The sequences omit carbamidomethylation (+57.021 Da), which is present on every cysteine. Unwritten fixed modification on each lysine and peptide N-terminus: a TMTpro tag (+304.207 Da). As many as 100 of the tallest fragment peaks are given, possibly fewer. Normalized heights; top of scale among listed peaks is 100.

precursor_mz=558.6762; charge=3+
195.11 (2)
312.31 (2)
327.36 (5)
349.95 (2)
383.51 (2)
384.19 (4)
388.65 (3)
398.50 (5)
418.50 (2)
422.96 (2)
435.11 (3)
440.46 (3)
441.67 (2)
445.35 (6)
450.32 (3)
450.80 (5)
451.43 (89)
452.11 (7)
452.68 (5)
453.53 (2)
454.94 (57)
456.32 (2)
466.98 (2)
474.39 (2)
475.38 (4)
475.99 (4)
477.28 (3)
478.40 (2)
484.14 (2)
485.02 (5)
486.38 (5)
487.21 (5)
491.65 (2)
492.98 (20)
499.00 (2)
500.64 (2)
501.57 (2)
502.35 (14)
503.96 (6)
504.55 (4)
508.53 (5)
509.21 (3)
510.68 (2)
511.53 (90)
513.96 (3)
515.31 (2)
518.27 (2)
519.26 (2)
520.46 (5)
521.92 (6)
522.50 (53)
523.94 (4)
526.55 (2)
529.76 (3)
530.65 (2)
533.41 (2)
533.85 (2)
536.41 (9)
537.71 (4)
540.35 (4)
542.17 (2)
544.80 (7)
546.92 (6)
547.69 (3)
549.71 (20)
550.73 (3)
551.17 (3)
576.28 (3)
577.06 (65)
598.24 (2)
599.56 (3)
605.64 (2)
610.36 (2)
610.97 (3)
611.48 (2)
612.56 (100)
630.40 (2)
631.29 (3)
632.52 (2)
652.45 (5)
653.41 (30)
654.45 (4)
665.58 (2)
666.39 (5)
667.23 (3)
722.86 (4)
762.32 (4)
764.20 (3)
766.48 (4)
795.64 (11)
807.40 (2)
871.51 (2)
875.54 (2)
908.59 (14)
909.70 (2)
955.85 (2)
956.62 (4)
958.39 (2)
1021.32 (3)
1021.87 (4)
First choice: DLVYILMAK, 99%
Modified residues: only the fixed ones
Elemental formula: C66[13C]14H134N12[15N]4O19S
Precursor error: -0.9 ppm
Matched intensity: 63%
Cleavages seen: 5 of 8
Protein's organism: Mus musculus
Observed mass: 1673.007 Da
Ion assignments:
451.43	y1
522.50	y2
653.41	y3
766.48	y4
795.64	b4
908.59	b5
454.94	b5 2+
511.53	b6 2+
577.06	b7 2+
612.56	b8 2+
502.35	b6-H2O 2+
654.45	y3 13C
909.70	b5 13C

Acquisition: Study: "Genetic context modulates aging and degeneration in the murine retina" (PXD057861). Organism of origin: Mus musculus. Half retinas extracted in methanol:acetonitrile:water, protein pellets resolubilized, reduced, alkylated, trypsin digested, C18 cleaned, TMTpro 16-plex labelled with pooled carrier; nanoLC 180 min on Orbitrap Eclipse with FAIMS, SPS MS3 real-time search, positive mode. Digestion protease: trypsin. How were the spectra acquired? On Orbitrap Eclipse, using CID. Fragment m/z values are accurate only to about 0.5.